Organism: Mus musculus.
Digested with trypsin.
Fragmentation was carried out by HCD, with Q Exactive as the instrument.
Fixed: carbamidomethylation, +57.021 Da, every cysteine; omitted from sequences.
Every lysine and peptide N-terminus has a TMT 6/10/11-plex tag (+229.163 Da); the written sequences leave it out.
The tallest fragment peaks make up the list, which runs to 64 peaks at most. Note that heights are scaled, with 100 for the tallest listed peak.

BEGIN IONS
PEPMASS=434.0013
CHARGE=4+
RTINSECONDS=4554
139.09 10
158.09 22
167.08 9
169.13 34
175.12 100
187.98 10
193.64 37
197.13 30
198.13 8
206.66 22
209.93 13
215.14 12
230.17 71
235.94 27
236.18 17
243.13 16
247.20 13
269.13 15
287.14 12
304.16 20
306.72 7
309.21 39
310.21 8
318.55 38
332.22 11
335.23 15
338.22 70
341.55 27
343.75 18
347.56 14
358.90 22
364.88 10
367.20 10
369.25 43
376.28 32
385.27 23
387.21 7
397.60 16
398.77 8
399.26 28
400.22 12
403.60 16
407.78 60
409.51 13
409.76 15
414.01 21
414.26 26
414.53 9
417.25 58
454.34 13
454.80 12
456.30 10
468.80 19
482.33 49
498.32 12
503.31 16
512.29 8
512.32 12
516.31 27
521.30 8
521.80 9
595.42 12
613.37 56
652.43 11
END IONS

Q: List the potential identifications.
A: RLLGQRS(+79.97)PVLER
Posterior probability: 99%
Lower-ranked matches: none

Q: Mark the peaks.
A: 158.09 = y1-NH3; 175.12 = y1; 193.64 = b1(2+); 230.17 = tag ion; 287.14 = y2-NH3; 304.16 = y2; 306.72 = b3(2+); 310.21 = int(PVL); 318.55 = b6(3+); 335.23 = b4(2+); 399.26 = b5(2+); 400.22 = y3-NH3; 409.51 = p-H3PO4(4+); 409.76 = p-H3PO4(4+) iso1; 417.25 = y3; 468.80 = b6-NH3(2+); 482.33 = b2-NH3; 512.29 = y9-H3PO4(2+); 516.31 = y4; 595.42 = b3-NH3; 613.37 = y5; 652.43 = b4-NH3

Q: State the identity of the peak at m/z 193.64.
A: The identity of the m/z 193.64 peak is b1(2+): the first residue (R), charge 2+.

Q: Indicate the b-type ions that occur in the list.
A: b1, b3, b4, b5 and b6.

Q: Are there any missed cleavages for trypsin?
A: missed=2; after R1 and R6.

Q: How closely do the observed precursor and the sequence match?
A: A theoretical m/z of 434.0001 puts the error at +2.8 ppm.